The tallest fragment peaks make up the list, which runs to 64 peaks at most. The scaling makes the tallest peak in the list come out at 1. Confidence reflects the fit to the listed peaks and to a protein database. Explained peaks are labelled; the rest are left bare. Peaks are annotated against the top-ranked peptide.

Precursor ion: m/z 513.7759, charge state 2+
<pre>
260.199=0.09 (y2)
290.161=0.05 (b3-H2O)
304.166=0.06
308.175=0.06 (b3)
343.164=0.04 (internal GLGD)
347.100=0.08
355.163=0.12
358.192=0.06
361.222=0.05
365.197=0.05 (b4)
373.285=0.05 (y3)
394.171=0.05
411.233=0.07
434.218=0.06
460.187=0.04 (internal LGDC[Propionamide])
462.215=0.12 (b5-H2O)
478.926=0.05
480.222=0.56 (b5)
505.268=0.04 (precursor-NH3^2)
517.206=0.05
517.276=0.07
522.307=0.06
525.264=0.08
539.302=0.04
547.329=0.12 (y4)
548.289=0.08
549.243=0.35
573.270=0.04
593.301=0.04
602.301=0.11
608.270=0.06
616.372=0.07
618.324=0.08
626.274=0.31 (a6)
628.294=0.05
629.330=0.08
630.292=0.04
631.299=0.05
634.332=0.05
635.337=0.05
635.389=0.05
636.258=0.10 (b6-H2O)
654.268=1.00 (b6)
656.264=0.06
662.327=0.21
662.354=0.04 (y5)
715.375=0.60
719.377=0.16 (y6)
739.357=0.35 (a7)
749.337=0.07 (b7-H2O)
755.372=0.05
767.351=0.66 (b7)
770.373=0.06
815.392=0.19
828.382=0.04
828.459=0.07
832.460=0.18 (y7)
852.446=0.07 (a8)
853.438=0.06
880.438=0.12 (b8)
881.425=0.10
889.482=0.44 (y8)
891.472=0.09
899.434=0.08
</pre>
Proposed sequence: HGLGDC[Propionamide]IIK
Chance of being right: 0.99
Modified residues: propionamide on C6
Formula: C44H75N13O13S
Calculated mass: 1025.5328 Da
Matched intensity: 56%
Cleavages seen: 8 of 8
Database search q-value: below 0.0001
Organism: Homo sapiens
Precursor neutral mass: 1025.537 Da
Termini: one end was not made by the enzyme
Order not shown by the fragments: none

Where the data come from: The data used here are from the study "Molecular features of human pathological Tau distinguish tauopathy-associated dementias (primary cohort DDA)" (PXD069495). The sample analysed here came from Homo sapiens. Sample conditions: material: cerebral cortex; clinical group: Alzheimer disease; extract: sarkosyl-insoluble fraction. Enzymatic digestion was performed using trypsin. The instrument used was timsTOF Pro.